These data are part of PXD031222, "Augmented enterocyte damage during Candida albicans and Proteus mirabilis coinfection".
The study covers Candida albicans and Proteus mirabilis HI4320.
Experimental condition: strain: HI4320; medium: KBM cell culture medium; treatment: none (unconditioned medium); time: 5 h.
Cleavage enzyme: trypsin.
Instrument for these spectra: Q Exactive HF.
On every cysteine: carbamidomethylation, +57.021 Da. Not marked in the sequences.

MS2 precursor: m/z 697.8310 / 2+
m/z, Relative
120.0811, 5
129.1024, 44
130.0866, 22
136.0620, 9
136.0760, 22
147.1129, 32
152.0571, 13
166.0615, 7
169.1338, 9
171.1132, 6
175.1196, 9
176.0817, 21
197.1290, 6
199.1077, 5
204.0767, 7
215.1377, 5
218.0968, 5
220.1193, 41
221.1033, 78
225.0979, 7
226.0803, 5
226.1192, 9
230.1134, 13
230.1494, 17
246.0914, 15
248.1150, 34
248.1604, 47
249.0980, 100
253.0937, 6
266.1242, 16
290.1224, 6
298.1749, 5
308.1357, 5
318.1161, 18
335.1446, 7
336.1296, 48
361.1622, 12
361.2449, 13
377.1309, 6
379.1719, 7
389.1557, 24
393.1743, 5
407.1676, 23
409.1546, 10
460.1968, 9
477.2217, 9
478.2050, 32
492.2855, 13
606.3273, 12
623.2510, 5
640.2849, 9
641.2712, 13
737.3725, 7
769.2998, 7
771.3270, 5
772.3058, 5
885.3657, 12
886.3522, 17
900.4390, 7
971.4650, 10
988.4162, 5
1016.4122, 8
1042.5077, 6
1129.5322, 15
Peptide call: QHSAAYMNMLTK
Certainty: firm, 99%
Modifications: none | Theoretical neutral mass: 1393.6482 Da | Intensity explained: 67% | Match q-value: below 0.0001 | Source protein: Inositol-1-monophosphatase (suhB, B4EZV1) | Location: 163-174 | Protein's organism: Proteus mirabilis | Order taken from the database: Q1-H2
Explained peaks:
147.1129: y1
248.1604: y2
361.2449: y3
492.2855: y4
606.3273: y5
737.3725: y6
900.4390: y7
971.4650: y8
1042.5077: y9
1129.5322: y10
266.1242: b2
129.1024: y1-H2O
130.0866: y1-NH3
230.1494: y2-H2O
248.1150: b2-H2O
249.0980: b2-NH3
335.1446: b3-H2O
336.1296: b3-NH3
407.1676: b4-NH3
477.2217: b5-H2O
478.2050: b5-NH3
640.2849: b6-H2O
641.2712: b6-NH3
771.3270: b7-H2O
772.3058: b7-NH3
885.3657: b8-H2O
886.3522: b8-NH3
1016.4122: b9-H2O
197.1290: int LT-H2O
215.1377: int LT
218.0968: int MN-CO
225.0979: int HS
230.1134: int SAA
246.0914: int MN
377.1309: int MNM
393.1743: int SAAY
409.1546: int YMN
136.0760: immonium Y